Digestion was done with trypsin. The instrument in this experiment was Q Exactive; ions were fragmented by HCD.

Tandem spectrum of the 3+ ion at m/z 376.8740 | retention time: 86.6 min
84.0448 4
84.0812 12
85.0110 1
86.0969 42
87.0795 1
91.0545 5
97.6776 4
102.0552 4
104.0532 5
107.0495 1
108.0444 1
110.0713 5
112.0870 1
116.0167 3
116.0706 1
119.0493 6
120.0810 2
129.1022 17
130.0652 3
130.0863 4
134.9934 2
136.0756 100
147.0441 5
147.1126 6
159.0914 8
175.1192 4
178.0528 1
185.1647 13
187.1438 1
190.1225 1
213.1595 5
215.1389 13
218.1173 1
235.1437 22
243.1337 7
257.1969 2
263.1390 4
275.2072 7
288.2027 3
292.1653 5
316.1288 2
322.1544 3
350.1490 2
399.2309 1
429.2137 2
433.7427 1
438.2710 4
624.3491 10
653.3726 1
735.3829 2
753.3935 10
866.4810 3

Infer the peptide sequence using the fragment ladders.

The precursor ion (m/z 376.8740, charge 3+) has a neutral mass of 1127.600 Da.

y-ion series, C-terminus onward, starting at 19.018 (water plus a proton):
y1 147.1126: +128.0948 = K
y2 275.2072: +128.0946 = K
y3 438.2710: +163.0638 = Y
y4 624.3491: +186.0781 = W
y5 753.3935: +129.0444 = E
y6 866.4810: +113.0875 = L/I
MH+ minus the last y ion: 262.13 = tentatively V + Y, order unknown

Combined: {262.13}LEWYKK. These steps give only the mass of each gap. Read L as L or I.

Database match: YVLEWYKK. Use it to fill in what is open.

YV accounts for the 262.13 gap (calc. 262.132).
The peptide's calculated mass is 1127.602 Da.

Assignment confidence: 99%
Marked peaks: imm. E-H2O at 84.0448; imm. K-NH3 at 84.0812; imm. L/I at 86.0969; imm. E at 102.0552; y1-H2O at 129.1022; y1-NH3 at 130.0863; imm. Y at 136.0756; y1 at 147.1126; imm. W at 159.0914; int VL-CO at 185.1647; int VL at 213.1595; int LE-CO at 215.1389; a2 at 235.1437; int LE at 243.1337; y2-H2O at 257.1969; b2 at 263.1390; y2 at 275.2072; int YK at 292.1653; int EW at 316.1288; int WY-CO at 322.1544; int WY at 350.1490; int LEW at 429.2137; y6^2+ at 433.7427; y3 at 438.2710; y4 at 624.3491; y5-H2O at 735.3829; y5 at 753.3935; y6 at 866.4810